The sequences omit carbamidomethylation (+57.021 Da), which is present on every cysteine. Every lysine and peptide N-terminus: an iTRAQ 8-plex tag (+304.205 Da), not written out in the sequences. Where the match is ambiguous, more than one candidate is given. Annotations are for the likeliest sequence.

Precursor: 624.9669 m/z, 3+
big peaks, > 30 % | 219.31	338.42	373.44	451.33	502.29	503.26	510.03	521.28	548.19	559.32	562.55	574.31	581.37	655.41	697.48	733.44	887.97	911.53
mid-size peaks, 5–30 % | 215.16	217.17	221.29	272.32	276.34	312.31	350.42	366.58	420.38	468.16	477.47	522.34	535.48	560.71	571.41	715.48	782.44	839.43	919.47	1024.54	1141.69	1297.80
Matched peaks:
- y2, 272.32
- y3, 373.44
- y4, 502.29
- y5, 559.32
- y7, 733.44
- y9, 919.47
- b1, 420.38
- b4, 782.44
- b5, 839.43
- b7^2, 521.28
- b7-NH3, 1024.54
Possible sequences:
- DFSQGDSVSSGETPR, 0.99
Calculated monoisotopic mass: 1871.8804 Da | Share of listed intensity explained: 30% | Order not shown by the fragments: F2-Q4, P14-R15

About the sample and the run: Origin (species): Rattus rattus. Recorded for this sample: material: INS-1E insulinoma cells; strain: INS-1E. Protein digestion was performed with trypsin. Instrument and fragmentation method: LTQ Orbitrap Velos, CID. Fragment tolerance: 0.5 m/z.